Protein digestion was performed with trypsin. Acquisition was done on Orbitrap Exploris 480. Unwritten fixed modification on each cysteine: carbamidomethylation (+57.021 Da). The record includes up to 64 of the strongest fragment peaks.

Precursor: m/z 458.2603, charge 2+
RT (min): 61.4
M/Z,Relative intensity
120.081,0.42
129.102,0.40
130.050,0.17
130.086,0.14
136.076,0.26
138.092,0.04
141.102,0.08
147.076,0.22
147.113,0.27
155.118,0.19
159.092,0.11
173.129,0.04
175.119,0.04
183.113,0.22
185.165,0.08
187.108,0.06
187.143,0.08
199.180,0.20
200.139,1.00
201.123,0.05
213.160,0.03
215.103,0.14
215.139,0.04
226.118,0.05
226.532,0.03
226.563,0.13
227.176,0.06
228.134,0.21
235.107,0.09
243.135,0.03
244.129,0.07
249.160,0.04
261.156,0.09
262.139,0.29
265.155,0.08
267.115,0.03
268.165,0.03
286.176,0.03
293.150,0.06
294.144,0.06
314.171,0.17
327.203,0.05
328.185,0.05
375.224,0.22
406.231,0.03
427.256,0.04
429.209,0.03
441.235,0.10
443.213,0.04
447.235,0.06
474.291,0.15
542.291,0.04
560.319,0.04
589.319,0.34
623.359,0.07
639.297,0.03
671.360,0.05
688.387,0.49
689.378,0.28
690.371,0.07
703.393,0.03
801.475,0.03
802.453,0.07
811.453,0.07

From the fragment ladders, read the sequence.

The precursor sits at m/z 458.2603 with charge 2+, so the neutral mass is 914.506 Da.

In the y series, reading runs from the C-terminus and begins at water plus a proton (19.018):
y1 147.113: +128.095 = K
y2 262.139: +115.026 = D
y3 375.224: +113.085 = L/I
y4 474.291: +99.067 = V
y5 589.319: +115.028 = D
y6 688.387: +99.068 = V
y7 801.475: +113.088 = L/I
Last y ion to MH+: 114.04 = N

b ions: N-terminus first, starting mass one proton (1.007):
b2 228.134: +227.127 = maybe A + R, or L/I + N, or Q + V; order not shown
b3 327.203: +99.069 = V

matched_peptide = NLVDVLDK; calculated_mass = 914.507 Da. Telling L from I takes more than these masses.

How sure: very strong
Peaks accounted for: 129.102: y1-H2O, 130.086: y1-NH3, 147.113: y1, 185.165: int LV-CO, 187.108: int VD-CO, 200.139: a2, 213.160: int LV, 215.103: int VD, 228.134: b2, 244.129: y2-H2O, 262.139: y2, 314.171: int VDV, 327.203: b3, 328.185: int LVD, 375.224: y3, 427.256: int LVDV, 443.213: int DVLD, 474.291: y4, 589.319: y5, 671.360: y6-NH3, 688.387: y6, 801.475: y7